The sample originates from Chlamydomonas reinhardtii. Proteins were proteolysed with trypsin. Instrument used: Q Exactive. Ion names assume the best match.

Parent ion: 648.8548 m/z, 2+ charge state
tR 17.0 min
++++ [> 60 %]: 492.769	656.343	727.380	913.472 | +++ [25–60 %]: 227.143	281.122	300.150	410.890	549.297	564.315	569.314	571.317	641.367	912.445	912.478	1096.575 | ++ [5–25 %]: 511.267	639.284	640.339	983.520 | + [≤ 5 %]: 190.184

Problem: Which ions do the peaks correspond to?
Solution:
569.314 → y5+
656.343 → y6+
727.380 → y7+
912.478 → y9+
983.520 → y10+
1096.575 → y11+
641.367 → b7+
640.339 → parent-NH3++

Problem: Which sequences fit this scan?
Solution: LSLAGQASTGHVR
Confidence: near certain, 99%

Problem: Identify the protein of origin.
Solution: Uncharacterized protein (CHLRE_10g424550v5, A8ICA5), residues 404 to 416.

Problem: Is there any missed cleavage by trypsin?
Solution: No missed cleavages.

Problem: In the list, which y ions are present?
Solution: y5, y6, y7, y9, y10 and y11.